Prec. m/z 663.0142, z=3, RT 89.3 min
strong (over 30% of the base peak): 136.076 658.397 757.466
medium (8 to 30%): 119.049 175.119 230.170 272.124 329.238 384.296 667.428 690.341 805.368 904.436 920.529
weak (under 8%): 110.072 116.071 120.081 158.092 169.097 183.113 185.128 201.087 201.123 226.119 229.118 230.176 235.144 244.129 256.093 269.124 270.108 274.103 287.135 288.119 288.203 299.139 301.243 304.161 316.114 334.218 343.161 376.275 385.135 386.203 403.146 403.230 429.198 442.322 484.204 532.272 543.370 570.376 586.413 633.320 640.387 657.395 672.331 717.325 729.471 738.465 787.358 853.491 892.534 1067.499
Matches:
1) [TMT6plex]-VITDVYYVDGTEVER | 99%
Elemental formula: C86[13C]4H140N19[15N]O30
Monoisotopic mass: 1986.0149 Da
Backbone bonds with an ion: 14 of 14
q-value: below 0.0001
Precursor neutral mass: 1986.021 Da
Stretches of unproven order: none
Assignments:
136.076	immonium Y
158.092	y1-NH3
175.119	y1
201.123	int(EV-CO)
229.118	int(EV)
230.170	cleaved tag
256.093	int(DGT-H2O)
270.108	int(GTE-H2O)
272.124	int(VDG)
274.103	int(DGT)
287.135	y2-NH3
288.119	int(GTE)
301.243	a1
304.161	y2
329.238	b1
386.203	y3-NH3
403.146	int(DGTE)
403.230	y3
442.322	b2
532.272	y4
543.370	b3
633.320	y5
640.387	b4-H2O
658.397	b4
672.331	y6-H2O
690.341	y6
729.471	a5
757.466	b5
787.358	y7-H2O
805.368	y7
892.534	a6
904.436	y8
920.529	b6
1067.499	y9

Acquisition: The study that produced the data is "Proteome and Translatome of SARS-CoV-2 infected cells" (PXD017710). This one is from Homo sapiens. Digestion was done with trypsin. Tandem mass spectra were obtained on Q Exactive HF by means of HCD fragmentation.